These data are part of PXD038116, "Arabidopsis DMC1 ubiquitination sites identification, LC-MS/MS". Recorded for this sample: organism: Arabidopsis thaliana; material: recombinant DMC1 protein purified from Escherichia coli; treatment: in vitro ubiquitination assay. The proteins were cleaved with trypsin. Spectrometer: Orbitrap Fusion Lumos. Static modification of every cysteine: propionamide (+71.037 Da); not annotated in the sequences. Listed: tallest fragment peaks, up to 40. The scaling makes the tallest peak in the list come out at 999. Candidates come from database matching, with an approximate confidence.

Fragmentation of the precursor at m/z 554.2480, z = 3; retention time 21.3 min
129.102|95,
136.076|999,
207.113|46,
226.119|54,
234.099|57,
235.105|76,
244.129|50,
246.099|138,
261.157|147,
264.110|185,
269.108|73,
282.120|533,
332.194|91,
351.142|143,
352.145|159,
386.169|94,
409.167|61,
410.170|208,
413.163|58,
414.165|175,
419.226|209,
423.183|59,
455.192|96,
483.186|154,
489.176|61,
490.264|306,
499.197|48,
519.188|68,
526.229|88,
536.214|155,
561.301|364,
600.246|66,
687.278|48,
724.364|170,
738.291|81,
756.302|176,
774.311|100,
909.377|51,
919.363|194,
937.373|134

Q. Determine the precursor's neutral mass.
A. 1659.722 Da, from (m/z − 1.00728) × 3.

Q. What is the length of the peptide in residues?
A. Residues: 15.

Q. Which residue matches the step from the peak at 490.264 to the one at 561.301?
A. The gap amounts to 71.037; the matching residue is alanine (A) at residue mass 71.037.

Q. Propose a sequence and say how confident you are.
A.
- MTEHTSSYYAASANK [99%]

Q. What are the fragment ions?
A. 129.102 (y1-H2O), 136.076 (immonium Y), 244.129 (y2-NH3), 261.157 (y2), 332.194 (y3), 414.165 (SYY internal), 419.226 (y4), 455.192 (EHTS internal), 490.264 (y5), 499.197 (b4), 561.301 (y6), 600.246 (b5), 687.278 (b6), 724.364 (y7), 756.302 (b7-H2O), 774.311 (b7), 909.377 (a8), 919.363 (b8-H2O), 937.373 (b8)

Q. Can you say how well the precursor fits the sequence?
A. Theory gives m/z 554.2472; the error is then +1.4 ppm.

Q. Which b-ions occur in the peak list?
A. b4, b5, b6, b7 and b8.

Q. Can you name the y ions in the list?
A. y2, y3, y4, y5, y6 and y7.

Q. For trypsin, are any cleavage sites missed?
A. No missed sites.